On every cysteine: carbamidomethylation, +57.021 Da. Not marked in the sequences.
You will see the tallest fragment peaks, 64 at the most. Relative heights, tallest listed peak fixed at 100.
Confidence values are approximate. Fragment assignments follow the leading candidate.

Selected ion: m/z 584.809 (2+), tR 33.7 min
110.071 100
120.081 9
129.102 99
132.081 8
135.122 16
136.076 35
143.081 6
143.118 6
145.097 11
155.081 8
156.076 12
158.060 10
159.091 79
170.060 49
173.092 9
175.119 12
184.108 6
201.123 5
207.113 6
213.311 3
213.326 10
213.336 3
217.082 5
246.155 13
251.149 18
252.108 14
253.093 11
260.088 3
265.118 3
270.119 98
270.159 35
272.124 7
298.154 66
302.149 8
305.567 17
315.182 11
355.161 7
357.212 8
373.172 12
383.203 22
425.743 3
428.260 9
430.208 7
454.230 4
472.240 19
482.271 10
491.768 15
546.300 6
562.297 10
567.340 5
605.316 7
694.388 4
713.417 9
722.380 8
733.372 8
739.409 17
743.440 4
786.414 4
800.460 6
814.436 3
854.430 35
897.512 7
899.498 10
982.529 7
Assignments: y2 270.119, y3 383.203, y4 482.271, y7 739.409, y8 854.430, y9 982.529, y9 2+ 491.768, b2 315.182, b3 430.208, b7 786.414, b8 899.498, y2-H2O 252.108, y2-NH3 253.093, y7-NH3 722.380, b2-NH3 298.154, int SI 201.123, int IH 251.149, int DGS 260.088, int GSIV 357.212, int DGSI 373.172, imm. H 110.071, imm. W 159.091
Match: WKDGSIVIHN, 99%
Chemical formula: C53H81N15O15
Theoretical neutral mass: 1167.6037 Da
Matched intensity: 52%
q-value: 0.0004
Precursor neutral mass: 1167.603 Da
Order not fixed by the main ion series: G4-I6, H9-N10

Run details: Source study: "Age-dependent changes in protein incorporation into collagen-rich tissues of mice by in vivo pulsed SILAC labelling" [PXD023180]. Sample species: Mus musculus. Sample conditions: treatment: pulsed SILAC heavy lysine diet. Proteolysis was carried out with trypsin. Peptides were fragmented with HCD.